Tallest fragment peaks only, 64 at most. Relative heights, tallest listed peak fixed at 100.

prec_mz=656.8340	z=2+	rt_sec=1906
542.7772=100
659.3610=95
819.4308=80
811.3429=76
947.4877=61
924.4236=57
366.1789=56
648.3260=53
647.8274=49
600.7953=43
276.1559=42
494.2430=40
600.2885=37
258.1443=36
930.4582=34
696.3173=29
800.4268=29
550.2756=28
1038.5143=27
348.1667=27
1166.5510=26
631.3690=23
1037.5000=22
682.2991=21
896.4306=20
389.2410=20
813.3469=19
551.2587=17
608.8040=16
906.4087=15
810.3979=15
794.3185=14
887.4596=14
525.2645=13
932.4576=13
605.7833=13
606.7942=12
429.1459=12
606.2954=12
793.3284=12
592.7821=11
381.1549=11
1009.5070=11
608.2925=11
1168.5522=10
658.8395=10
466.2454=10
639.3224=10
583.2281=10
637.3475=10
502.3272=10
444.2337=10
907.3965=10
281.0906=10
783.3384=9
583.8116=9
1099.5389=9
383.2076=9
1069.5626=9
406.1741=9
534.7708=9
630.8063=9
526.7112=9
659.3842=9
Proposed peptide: LDHQGMELIEK, 99%
Explained intensity: 66%
Backbone bonds with an ion: 10 of 10
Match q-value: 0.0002
Measured neutral mass: 1311.653 Da
Stretches of unproven order: none
Ion assignments: y(2)-H2O+ 258.1443 | y(2)+ 276.1559 | b(3)-H2O+ 348.1667 | b(3)+ 366.1789 | internal-DHQ 381.1549 | y(3)+ 389.2410 | b(7)++ 406.1741 | a(4)+ 466.2454 | b(4)+ 494.2430 | y(4)+ 502.3272 | y(9)++ 542.7772 | b(5)+ 551.2587 | y(10)++ 600.2885 | y(10)++ M+1 600.7953 | y(5)+ 631.3690 | parent-H2O++ 647.8274 | parent-NH3++ 648.3260 | b(6)+ 682.2991 | b(7)-H2O+ 793.3284 | b(7)-NH3+ 794.3185 | b(7)+ 811.3429 | y(7)+ 819.4308 | a(8)+ 896.4306 | b(8)-H2O+ 906.4087 | b(8)-NH3+ 907.3965 | b(8)+ 924.4236 | y(8)-NH3+ 930.4582 | y(8)+ 947.4877 | b(9)+ 1037.5000 | b(10)+ 1166.5510

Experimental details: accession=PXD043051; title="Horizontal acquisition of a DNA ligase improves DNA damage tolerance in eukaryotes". The sample is from Adineta vaga. For digestion, trypsin was used. What were the spectra measured on? timsTOF Pro.